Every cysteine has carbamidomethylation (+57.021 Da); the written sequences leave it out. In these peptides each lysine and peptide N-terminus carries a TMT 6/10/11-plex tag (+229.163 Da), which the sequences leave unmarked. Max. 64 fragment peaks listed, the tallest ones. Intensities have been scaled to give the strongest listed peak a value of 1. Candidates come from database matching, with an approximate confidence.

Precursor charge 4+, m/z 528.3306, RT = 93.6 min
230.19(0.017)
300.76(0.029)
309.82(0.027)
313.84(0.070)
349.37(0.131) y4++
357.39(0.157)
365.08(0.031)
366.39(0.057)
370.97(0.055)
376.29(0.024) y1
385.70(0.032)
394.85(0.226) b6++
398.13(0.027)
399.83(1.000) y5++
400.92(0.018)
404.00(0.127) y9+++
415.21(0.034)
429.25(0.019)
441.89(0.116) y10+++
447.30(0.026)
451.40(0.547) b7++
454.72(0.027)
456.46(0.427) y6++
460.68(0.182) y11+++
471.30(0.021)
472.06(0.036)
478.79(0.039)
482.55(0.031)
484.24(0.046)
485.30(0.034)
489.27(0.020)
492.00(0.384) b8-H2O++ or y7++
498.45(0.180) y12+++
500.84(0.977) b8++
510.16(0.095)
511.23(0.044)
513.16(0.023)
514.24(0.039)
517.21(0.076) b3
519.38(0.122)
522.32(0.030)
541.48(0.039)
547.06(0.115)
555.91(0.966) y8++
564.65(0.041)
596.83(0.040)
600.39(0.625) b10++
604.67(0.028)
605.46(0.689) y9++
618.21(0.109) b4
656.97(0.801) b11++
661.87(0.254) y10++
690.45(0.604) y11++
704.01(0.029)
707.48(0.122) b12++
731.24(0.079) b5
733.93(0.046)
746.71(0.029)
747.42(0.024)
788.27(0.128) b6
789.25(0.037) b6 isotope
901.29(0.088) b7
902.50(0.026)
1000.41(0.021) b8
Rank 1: STVTIGLVQALTAHLK
Estimated probability: 99%
Molecular formula: C90[13C]8H170N22[15N]2O26; Calculated monoisotopic mass: 2109.2927 Da; Mass error: +0.3 ppm; Bond coverage: 10 of 15; From protein: Monofunctional C1-tetrahydrofolate synthase, mitochondrial (Mthfd1l, Q3V3R1); Protein positions: 429-444; Measured neutral mass: 2109.293 Da; Order not fixed by the main ion series: S1-V3, Q9-A10, A13-L15

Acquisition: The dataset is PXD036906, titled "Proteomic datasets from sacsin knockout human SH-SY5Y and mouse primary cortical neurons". The origin of the sample is Mus musculus. The digest was prepared with trypsin. Fragmentation mode: CID. The fragment scans are low resolution (about ±0.5 m/z).